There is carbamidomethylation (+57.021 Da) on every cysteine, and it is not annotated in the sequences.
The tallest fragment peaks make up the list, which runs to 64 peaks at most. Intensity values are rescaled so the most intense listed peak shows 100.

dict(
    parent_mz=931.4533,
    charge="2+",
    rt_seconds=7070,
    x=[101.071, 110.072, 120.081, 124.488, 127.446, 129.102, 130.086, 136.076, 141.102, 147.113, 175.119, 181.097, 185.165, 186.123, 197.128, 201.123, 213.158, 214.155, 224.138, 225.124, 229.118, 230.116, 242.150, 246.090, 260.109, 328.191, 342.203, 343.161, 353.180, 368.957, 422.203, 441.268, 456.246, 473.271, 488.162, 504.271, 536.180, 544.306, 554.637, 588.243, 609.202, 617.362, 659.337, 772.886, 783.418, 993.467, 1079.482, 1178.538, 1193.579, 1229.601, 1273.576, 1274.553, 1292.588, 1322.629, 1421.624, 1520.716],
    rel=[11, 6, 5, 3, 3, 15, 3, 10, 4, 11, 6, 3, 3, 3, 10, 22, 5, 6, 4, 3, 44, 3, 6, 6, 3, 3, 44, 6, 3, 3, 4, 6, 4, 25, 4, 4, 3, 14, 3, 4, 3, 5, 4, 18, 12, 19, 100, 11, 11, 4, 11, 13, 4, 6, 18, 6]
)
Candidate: DLLVENVPYCDAPTQK
Probability: 0.99
Close rivals: n/a
PTMs: only the fixed ones
Precursor mass error: -0.4 ppm
Cleavages seen: 10 of 15
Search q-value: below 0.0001
Protein's organism: Homo sapiens
Observed mass: 1860.892 Da
Order not shown by the fragments: D1-L2, P8-C10, P13-Q15
Fragment matches: 101.07 immonium Q | 129.10 y1-18 | 130.09 y1-17 | 136.08 immonium Y | 147.11 y1 | 185.17 internal LV-28 | 197.13 internal VP | 201.12 a2 | 213.16 internal LV | 229.12 b2 | 342.20 b3 | 343.16 internal VEN | 441.27 b4 | 456.25 y4-17 | 473.27 y4 | 536.18 internal PYCD | 544.31 y5 | 659.34 y6 | 783.42 b7 | 1079.48 y9 | 1178.54 y10 | 1292.59 y11 | 1421.62 y12 | 1520.72 y13

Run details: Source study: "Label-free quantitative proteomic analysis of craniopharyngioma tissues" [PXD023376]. Source organism: Homo sapiens. Recorded for this sample: material: tumor tissue; clinical group: adamantinomatous craniopharyngioma. Proteolysis was carried out with trypsin. Precursors were fragmented using HCD; instrument: Q Exactive Plus.